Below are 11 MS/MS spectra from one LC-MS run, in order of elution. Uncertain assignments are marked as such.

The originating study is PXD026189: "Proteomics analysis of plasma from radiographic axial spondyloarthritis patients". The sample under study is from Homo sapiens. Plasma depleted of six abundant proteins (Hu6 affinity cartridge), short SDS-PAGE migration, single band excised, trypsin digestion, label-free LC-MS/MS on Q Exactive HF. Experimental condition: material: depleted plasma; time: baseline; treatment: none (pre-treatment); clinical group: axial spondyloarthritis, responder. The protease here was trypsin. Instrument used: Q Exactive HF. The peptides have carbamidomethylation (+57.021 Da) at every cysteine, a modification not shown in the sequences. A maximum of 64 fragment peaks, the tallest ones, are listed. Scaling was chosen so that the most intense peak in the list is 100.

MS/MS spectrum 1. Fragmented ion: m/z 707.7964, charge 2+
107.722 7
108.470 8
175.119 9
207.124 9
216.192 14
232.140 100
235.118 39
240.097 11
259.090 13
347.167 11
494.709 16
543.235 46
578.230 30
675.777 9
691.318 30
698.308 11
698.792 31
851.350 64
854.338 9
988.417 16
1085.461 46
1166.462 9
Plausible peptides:
- EQ[Deamidated]APHCICAN[Deamidated]GR (95%)
Monoisotopic mass: 1413.5765 Da; Error: +1.2 ppm; Cleavages seen: 9 of 11; Source protein: Alpha-2-macroglobulin (A2M, P01023); Organism: Homo sapiens; Order not shown by the fragments: E1-Q2, C8-A9
Marked peaks: {"175.119": "y(1)", "207.124": "internal-PH-CO", "232.140": "y(2)", "235.118": "internal-PH", "259.090": "b(2)", "347.167": "y(3)", "494.709": "y(8) 2+", "543.235": "y(9) 2+", "578.230": "y(5)", "691.318": "y(6)", "698.792": "precursor-H2O 2+", "851.350": "y(7)", "988.417": "y(8)", "1085.461": "y(9)"}

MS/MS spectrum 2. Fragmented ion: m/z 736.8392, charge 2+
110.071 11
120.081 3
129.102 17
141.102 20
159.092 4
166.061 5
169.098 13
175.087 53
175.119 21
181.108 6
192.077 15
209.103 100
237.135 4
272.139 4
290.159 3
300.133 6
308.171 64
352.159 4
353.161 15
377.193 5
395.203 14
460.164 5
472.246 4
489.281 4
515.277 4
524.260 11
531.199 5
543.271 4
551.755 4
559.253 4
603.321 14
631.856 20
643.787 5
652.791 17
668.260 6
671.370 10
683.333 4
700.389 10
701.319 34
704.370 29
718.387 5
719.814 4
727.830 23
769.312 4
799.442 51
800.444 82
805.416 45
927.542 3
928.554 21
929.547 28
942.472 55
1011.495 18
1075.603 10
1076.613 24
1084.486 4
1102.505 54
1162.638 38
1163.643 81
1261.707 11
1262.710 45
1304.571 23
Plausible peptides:
- APW[Oxidation]CHTTNSQVR (90%)
Monoisotopic mass: 1471.6626 Da; Error: +0.8 ppm; Cleavages seen: 9 of 11; Source protein: Plasminogen (PLG, P00747); Organism: Homo sapiens; Order not shown by the fragments: S9-V11
Marked peaks: {"110.071": "immonium H", "141.102": "a(2)", "159.092": "immonium W", "169.098": "b(2)", "175.119": "y(1)", "353.161": "b(3)-H2O", "460.164": "internal-PW[Oxidation]C", "472.246": "y(4)-NH3", "489.281": "y(4)", "531.199": "b(4)", "551.755": "y(9) 2+", "603.321": "y(5)", "643.787": "y(10)-H2O 2+", "652.791": "y(10) 2+", "668.260": "b(5)", "701.319": "y(11) 2+", "704.370": "y(6)", "727.830": "precursor-H2O 2+", "769.312": "b(6)", "805.416": "y(7)", "942.472": "y(8)", "1084.486": "y(9)-H2O", "1102.505": "y(9)", "1304.571": "y(10)"}

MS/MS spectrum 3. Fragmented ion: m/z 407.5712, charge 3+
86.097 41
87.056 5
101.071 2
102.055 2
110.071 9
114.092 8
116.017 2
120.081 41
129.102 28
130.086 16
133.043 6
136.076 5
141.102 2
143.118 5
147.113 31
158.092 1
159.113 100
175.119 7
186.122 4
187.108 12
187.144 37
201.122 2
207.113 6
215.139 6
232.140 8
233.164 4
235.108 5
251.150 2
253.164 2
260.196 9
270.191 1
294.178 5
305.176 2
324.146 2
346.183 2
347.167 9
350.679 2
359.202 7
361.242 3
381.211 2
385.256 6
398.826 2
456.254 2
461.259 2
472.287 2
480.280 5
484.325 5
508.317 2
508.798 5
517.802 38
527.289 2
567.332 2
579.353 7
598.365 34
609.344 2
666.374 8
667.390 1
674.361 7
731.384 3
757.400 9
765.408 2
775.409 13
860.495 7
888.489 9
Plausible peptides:
- SVIRGEAFTLK (99%)
Monoisotopic mass: 1219.6925 Da; Error: -0.6 ppm; Cleavages seen: 9 of 10; Order not shown by the fragments: G5-E6
Marked peaks: {"86.097": "immonium L/I", "102.055": "immonium E", "120.081": "immonium F", "129.102": "y(1)-H2O", "130.086": "y(1)-NH3", "147.113": "y(1)", "159.113": "a(2)", "187.108": "b(2)", "187.144": "internal-TL-CO", "215.139": "internal-TL", "260.196": "y(2)", "270.191": "internal-IR", "346.183": "y(6)-NH3 2+", "361.242": "y(3)", "456.254": "internal-IRGE", "461.259": "y(8) 2+", "508.317": "y(4)", "508.798": "y(9)-H2O 2+", "517.802": "y(9) 2+", "567.332": "y(10) 2+", "579.353": "y(5)", "765.408": "y(7)"}

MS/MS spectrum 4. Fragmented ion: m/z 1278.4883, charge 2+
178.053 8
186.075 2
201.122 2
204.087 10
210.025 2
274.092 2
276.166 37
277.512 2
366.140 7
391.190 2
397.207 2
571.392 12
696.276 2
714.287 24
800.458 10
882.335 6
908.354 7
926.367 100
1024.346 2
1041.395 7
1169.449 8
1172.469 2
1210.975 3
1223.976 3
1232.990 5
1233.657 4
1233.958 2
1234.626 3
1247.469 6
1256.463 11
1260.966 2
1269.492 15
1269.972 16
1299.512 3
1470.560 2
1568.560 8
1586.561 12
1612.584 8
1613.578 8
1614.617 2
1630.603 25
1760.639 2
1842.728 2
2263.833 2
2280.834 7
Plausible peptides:
- EVVSLTEACCAEGADPDCYDTR with a potassium ion in place of a proton (+37.956 Da); the site is not settled (40%)
Marked peaks: {"201.122": "internal-SL", "276.166": "y(2)", "366.140": "b(3)", "391.190": "y(3)", "696.276": "y(5)-H2O", "714.287": "y(5)", "908.354": "y(7)-H2O", "926.367": "y(7)", "1041.395": "y(8)", "1169.449": "y(10)", "1269.492": "precursor-H2O 2+", "1269.972": "precursor-NH3 2+", "1612.584": "b(15)-H2O", "1613.578": "b(15)-H2O isotope", "1630.603": "b(15)", "1760.639": "y(15)", "1842.728": "b(17)", "2280.834": "b(20)"}

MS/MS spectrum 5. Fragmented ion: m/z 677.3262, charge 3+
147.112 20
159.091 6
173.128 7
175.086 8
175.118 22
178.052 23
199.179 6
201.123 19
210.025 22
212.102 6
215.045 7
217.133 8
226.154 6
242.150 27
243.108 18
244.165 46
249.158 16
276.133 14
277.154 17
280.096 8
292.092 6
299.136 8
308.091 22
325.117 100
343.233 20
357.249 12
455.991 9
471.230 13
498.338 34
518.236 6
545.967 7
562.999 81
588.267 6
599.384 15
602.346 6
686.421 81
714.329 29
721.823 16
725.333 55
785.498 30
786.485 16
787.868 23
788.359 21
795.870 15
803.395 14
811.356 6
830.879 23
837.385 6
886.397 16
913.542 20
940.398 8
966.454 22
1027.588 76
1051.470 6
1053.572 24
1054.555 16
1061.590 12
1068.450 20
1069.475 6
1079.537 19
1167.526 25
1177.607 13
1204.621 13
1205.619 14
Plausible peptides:
- AGLQAFFQVQECN[Deamidated]KSSSK (85%)
Monoisotopic mass: 2028.9575 Da; Error: -0.4 ppm; Cleavages seen: 8 of 17; Source protein: Ceruloplasmin (CP, P00450); Organism: Homo sapiens; Order not shown by the fragments: A1-L3, A5-F6, F7-Q8, C12-S17
Marked peaks: {"147.112": "y(1)", "242.150": "b(3)", "721.823": "y(12) 2+", "811.356": "y(7)", "830.879": "y(14) 2+", "886.397": "y(15)-NH3 2+", "940.398": "y(8)", "1068.450": "y(9)", "1167.526": "y(10)"}

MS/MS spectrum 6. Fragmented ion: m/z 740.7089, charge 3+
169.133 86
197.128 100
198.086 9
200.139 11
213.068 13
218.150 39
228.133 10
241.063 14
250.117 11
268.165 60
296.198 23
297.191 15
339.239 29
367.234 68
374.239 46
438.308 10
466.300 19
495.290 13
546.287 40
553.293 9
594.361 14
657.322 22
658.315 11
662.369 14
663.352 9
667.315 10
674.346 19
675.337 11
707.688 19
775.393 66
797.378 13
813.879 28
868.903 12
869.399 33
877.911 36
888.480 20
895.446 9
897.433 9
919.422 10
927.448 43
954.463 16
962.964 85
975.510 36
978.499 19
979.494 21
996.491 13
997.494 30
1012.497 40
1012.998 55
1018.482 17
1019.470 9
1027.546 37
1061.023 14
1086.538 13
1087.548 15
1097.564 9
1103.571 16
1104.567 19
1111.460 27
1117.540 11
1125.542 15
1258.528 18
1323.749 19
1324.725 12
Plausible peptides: none found

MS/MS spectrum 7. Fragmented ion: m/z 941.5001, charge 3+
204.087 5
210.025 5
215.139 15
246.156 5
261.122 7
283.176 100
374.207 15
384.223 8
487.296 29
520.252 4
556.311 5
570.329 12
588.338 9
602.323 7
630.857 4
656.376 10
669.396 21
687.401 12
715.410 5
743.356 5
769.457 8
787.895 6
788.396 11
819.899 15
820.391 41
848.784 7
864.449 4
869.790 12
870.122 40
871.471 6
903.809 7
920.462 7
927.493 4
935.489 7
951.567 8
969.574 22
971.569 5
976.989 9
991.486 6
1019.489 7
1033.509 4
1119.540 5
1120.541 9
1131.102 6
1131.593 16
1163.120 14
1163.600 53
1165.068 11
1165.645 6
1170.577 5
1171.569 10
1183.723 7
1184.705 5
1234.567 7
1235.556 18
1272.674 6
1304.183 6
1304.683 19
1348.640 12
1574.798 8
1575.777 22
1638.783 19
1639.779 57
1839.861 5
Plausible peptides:
- ITPGKPYILTVPGHLDEM[Oxidation]Q[Deamidated]LDIQAR (99%)
Monoisotopic mass: 2821.4684 Da; Error: +3.6 ppm; Cleavages seen: 14 of 24; Order not shown by the fragments: I1-T2, P3-K5, P6-I8, T10-V11, P12-G13, M18-Q19, I22-Q23, A24-R25
Marked peaks: {"215.139": "b(2)", "246.156": "y(2)", "283.176": "internal-PGK", "374.207": "internal-PYI", "384.223": "internal-TPGK", "487.296": "y(4)", "520.252": "internal-PGHLD", "588.338": "internal-PYILT", "602.323": "y(5)", "656.376": "internal-PGKPYI", "669.396": "b(13) 2+", "715.410": "y(6)", "743.356": "y(12) 2+", "788.396": "y(14)-CH4SO 2+", "820.391": "y(14) 2+", "870.122": "y(23) 3+", "920.462": "y(16) 2+", "927.493": "y(8)-CH4SO", "935.489": "precursor-H2O 3+", "976.989": "y(17) 2+", "991.486": "y(8)", "1120.541": "y(9)", "1131.593": "y(20)-CH4SO 2+", "1163.600": "y(20) 2+", "1183.723": "b(11)", "1235.556": "y(10)", "1272.674": "y(23)-CH4SO 2+", "1304.683": "y(23) 2+", "1348.640": "y(11)", "1575.777": "y(14)-CH4SO", "1639.779": "y(14)"}

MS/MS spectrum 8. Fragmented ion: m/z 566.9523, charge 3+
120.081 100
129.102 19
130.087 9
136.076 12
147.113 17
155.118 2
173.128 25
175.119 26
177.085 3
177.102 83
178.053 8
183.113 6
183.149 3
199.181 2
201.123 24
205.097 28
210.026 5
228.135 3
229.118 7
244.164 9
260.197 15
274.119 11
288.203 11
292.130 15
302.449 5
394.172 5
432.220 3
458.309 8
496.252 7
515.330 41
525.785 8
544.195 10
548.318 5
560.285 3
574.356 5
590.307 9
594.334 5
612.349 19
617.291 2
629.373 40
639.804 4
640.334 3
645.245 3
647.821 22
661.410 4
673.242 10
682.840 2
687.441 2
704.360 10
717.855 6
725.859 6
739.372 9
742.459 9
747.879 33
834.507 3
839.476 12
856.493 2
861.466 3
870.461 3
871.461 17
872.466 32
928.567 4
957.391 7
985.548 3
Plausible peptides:
- GFSLDEATNLNGGLLR with a sodium ion in place of a proton (+21.982 Da); the site is not settled (90%)
Source protein: Inter-alpha-trypsin inhibitor heavy chain H1 (ITIH1, P19827); Organism: Homo sapiens
Marked peaks: {"120.081": "immonium F", "173.128": "internal-SL-CO", "175.119": "y(1)", "177.102": "a(2)", "183.113": "internal-SL-H2O", "201.123": "internal-SL", "205.097": "b(2)", "228.135": "internal-NL", "229.118": "internal-LD", "274.119": "b(3)-H2O", "288.203": "y(2)", "292.130": "b(3)", "458.309": "y(4)", "515.330": "y(5)", "590.307": "y(11) 2+", "612.349": "y(6)-NH3", "629.373": "y(6)", "647.821": "y(12) 2+", "704.360": "y(13) 2+", "739.372": "y(14)-NH3 2+", "742.459": "y(7)", "747.879": "y(14) 2+", "839.476": "y(8)-NH3", "856.493": "y(8)", "957.391": "b(9)"}

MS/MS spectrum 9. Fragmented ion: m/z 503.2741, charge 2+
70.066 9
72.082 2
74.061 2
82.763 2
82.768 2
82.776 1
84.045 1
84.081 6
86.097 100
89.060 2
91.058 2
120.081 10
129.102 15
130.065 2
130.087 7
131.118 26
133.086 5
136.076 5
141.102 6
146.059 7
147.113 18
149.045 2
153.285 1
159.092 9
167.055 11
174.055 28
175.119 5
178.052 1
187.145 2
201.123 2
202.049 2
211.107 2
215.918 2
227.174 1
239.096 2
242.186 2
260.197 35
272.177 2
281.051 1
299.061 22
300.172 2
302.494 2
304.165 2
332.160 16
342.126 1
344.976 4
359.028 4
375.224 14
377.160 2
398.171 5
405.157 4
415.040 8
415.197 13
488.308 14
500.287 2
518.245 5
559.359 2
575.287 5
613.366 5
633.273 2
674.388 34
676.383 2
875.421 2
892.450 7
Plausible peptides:
- LW[Dioxidation]WLDLK (90%)
Monoisotopic mass: 1004.5331 Da; Error: +0.5 ppm; Cleavages seen: 6 of 6; Source protein: Hemopexin (HPX, P02790); Organism: Homo sapiens; Order not shown by the fragments: none
Marked peaks: {"84.081": "immonium K-NH3", "86.097": "immonium L/I", "129.102": "y(1)-H2O", "130.087": "y(1)-NH3", "147.113": "y(1)", "159.092": "immonium W", "242.186": "y(2)-H2O", "260.197": "y(2)", "272.177": "internal-WL-CO", "300.172": "internal-WL", "304.165": "a(2)", "332.160": "b(2)", "375.224": "y(3)", "377.160": "internal-W[Dioxidation]W-CO", "405.157": "internal-W[Dioxidation]W", "415.197": "internal-WLD", "488.308": "y(4)", "518.245": "b(3)", "674.388": "y(5)", "892.450": "y(6)"}

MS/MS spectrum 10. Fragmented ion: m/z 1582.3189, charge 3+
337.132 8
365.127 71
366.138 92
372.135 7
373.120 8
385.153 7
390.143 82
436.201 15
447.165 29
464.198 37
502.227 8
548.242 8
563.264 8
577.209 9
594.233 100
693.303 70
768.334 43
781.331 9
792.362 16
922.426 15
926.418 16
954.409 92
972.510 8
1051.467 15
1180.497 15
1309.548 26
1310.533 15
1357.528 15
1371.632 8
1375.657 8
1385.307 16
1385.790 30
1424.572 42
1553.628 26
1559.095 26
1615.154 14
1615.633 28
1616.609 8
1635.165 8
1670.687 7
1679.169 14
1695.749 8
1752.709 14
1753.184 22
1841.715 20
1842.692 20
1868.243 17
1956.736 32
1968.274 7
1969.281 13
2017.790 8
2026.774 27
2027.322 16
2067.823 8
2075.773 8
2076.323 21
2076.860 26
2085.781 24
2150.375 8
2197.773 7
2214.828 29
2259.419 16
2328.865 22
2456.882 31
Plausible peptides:
- DTWVEHWPEEDECQDEENQKQ[Deamidated]CQDLGAFTESMVVFGCPN (35%)
- DTWVEHWPEEDECQDEENQ[Deamidated]KQCQDLGAFTESMVVFGCPN (25%)
- DTWVEHWPEEDECQDEENQKQCQDLGAFTESMVVFGCPN at M+1 (15%)
- DTWVEHWPEEDECQDEENQKQCQ[Deamidated]DLGAFTESMVVFGCPN (10%)
Source protein: Complement C3 (C3, P01024); Organism: Homo sapiens
Marked peaks (best match): {"365.127": "internal-FGC", "372.135": "y(3)-H2O", "373.120": "y(3)-NH3", "385.153": "b(3)-H2O", "390.143": "y(3)", "447.165": "y(4)", "464.198": "internal-VFGC", "502.227": "b(4)", "577.209": "y(5)-NH3", "594.233": "y(5)", "693.303": "y(6)", "768.334": "b(6)", "792.362": "y(7)", "926.418": "a(7)", "954.409": "b(7)", "1051.467": "b(8)", "1180.497": "b(9)", "1309.548": "b(10)", "1357.528": "b(21) 2+", "1424.572": "b(11)", "1553.628": "b(12)", "1559.095": "b(24) 2+", "1615.633": "b(25) 2+", "1635.165": "b(26)-H2O 2+", "1670.687": "b(27)-H2O 2+", "1753.184": "b(28) 2+", "1841.715": "b(14)", "1868.243": "b(30) 2+", "1956.736": "b(15)", "1968.274": "b(32)-H2O 2+", "2017.790": "b(33)-H2O 2+", "2026.774": "b(33) 2+", "2067.823": "b(34)-NH3 2+", "2076.323": "b(34) 2+", "2085.781": "b(16)", "2197.773": "b(17)-NH3", "2214.828": "b(17)", "2328.865": "b(18)", "2456.882": "b(19)"}

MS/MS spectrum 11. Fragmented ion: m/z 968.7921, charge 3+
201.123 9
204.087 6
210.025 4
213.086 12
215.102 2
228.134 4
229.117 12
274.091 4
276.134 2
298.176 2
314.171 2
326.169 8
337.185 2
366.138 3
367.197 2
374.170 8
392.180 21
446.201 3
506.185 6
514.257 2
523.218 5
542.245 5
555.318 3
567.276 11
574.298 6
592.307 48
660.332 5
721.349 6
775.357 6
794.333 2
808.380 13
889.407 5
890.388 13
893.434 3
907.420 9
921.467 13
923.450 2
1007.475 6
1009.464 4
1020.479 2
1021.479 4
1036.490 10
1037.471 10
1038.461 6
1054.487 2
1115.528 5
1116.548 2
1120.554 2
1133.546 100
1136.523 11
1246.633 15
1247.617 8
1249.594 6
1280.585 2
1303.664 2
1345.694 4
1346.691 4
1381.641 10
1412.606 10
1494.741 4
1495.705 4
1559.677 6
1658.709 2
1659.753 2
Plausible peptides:
- EVYMPSSIFQDDFVIPDISEPGTW[Trp->Kynurenin]K (90%)
Monoisotopic mass: 2903.3575 Da; Error: -1.1 ppm; Cleavages seen: 16 of 24; Order not shown by the fragments: E1-V2, P5-S7, Q10-D12, P21-T23, W24-K25
Marked peaks: {"201.123": "a(2)", "213.086": "internal-PD", "229.117": "b(2)", "276.134": "internal-FQ", "326.169": "internal-IPD", "337.185": "y(2)", "374.170": "b(3)-H2O", "392.180": "b(3)", "446.201": "internal-PGTW[Trp->Kynurenin]", "506.185": "internal-FQDD", "523.218": "b(4)", "542.245": "internal-PDISE", "567.276": "y(10) 2+", "574.298": "y(5)-H2O", "592.307": "y(5)", "660.332": "internal-PSSIFQ", "721.349": "y(6)", "794.333": "b(7)", "808.380": "y(7)", "889.407": "b(8)-H2O", "907.420": "b(8)", "921.467": "y(8)", "1036.490": "y(9)", "1054.487": "b(9)", "1115.528": "y(10)-H2O", "1133.546": "y(10)", "1246.633": "y(11)", "1345.694": "y(12)", "1346.691": "y(12) isotope", "1412.606": "b(12)", "1559.677": "b(13)"}